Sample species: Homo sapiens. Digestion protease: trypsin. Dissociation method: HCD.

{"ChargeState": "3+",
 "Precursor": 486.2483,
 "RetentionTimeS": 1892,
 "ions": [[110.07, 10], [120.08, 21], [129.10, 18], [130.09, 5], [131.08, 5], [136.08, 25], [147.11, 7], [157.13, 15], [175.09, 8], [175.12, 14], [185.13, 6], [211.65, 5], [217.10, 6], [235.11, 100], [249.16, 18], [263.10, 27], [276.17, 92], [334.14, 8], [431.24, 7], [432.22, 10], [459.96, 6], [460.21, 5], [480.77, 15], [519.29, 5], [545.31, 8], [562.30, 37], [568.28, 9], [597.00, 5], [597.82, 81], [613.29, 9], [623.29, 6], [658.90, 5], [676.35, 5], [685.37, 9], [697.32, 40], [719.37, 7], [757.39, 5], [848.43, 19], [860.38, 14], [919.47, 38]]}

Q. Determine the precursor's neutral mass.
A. That works out to 1455.723 Da: (m/z − 1.00728) × 3.

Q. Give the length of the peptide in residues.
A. A total of 12 residues.

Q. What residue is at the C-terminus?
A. The residue is arginine (R).

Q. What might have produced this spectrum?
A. DFAYVARDKDTR
Probability: 99%

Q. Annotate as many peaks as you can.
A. 120.08 imm F, 136.08 imm Y, 175.12 y1, 235.11 a2, 263.10 b2, 276.17 y2, 334.14 b3, 431.24 y7^2, 480.77 y8^2, 519.29 y4, 562.30 y9^2, 597.82 y10^2

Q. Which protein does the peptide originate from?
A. Amyloid beta precursor protein binding family B member 2 (APBB2, Q92870), residues 510 to 521.

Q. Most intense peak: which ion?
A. What appears at m/z 235.11 is a2, namely the first 2 residues (DF), charge 1+, minus CO.